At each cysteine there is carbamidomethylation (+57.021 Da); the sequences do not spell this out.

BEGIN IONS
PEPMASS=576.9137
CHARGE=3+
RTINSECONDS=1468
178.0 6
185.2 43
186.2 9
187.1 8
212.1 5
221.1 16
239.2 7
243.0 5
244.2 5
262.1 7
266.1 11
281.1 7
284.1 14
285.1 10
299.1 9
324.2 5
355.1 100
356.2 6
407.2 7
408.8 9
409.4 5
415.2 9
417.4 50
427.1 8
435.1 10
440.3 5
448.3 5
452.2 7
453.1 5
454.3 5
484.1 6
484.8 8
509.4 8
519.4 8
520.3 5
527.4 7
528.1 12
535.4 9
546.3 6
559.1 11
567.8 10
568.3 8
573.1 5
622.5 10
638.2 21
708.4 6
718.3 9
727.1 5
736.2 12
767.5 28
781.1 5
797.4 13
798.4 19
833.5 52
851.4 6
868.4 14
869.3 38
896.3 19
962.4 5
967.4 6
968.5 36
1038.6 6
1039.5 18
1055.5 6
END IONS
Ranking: {"HQWGEEEPNSQMEK": 0.99}
Modifications: none | Chemical formula: C72H105N21O27S | Calculated monoisotopic mass: 1727.7209 Da | Backbone bonds with an ion: 10 of 13 | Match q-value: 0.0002 | From protein: Pre-mRNA-splicing factor SLU7 (Slu7, Q8BHJ9) | Taxon: Mus musculus | Measured neutral mass: 1727.719 Da | Order not shown by the fragments: H1-Q2, M12-K14
What each peak is: b2 (266.1), y3 (407.2), y7 2+ (417.4), b3-NH3 (435.1), b3 (452.2), b4 (509.4), y4 (535.4), y9 2+ (546.3), y5 (622.5), b5 (638.2), y6-H2O or b12-H2O 2+ (718.3), y6 (736.2), b6 (767.5), y7 (833.5), b7 (896.3), y8 (962.4)

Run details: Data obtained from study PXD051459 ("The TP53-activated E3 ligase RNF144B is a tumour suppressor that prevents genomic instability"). Sample species: Mus musculus. Sample conditions: material: oncogene-expressing (E1A, HRas G12V) mouse embryonic fibroblasts; genotype: control shRNA (Renilla); medium: DMEM with 10% FBS. Proteins were cut into peptides with trypsin. Instrument: Orbitrap Eclipse; fragmentation: HCD. Low-resolution MS/MS; allow 0.5 m/z on fragment masses.